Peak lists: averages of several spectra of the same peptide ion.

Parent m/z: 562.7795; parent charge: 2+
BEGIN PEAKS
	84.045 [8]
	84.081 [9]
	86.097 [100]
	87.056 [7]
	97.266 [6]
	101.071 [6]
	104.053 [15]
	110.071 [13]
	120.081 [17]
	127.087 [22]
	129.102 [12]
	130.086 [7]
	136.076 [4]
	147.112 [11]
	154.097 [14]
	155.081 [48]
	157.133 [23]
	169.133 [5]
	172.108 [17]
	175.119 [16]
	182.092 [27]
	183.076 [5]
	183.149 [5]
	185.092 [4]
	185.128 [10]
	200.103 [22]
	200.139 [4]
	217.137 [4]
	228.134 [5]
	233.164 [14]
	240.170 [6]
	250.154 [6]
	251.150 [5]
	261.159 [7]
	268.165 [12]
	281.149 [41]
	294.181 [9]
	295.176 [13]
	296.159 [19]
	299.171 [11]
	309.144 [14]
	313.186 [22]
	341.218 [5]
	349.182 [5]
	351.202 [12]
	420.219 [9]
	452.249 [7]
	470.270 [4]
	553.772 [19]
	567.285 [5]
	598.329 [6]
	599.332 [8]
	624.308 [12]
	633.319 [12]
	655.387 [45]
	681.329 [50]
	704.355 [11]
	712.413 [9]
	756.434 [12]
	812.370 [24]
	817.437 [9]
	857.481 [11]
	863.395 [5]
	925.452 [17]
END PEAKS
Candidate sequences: {"QALMGGFASSR": 0.99}
Molecular formula: C47H77N15O15S | Monoisotopic mass: 1123.5444 Da | Explained intensity: 50% | Cleavages seen: 8 of 10 | Protein: 2-hydroxy-3-oxopropionate reductase (glxR, P77161) | Residues: 202-212 | Protein's organism: Escherichia coli | Residues whose order the peaks leave open: Q1-A2
Identified fragments: 175.119 = y1+ | 349.182 = y3+ | 420.219 = y4+ | 567.285 = y5+ | 624.308 = y6+ | 681.329 = y7+ | 812.370 = y8+ | 925.452 = y9+ | 200.103 = b2+ | 313.186 = b3+ | 182.092 = b2-H2O+ | 183.076 = b2-NH3+ | 295.176 = b3-H2O+ | 296.159 = b3-NH3+ | 101.071 = a1+ | 172.108 = a2+ | 553.772 = precursor-H2O++ | 157.133 = internal AL-CO | 185.128 = internal AL | 84.045 = Q-NH3 immonium | 86.097 = L/I immonium | 104.053 = M immonium | 120.081 = F immonium

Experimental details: The sample analysed here came from Escherichia coli. Which fragmentation method? HCD.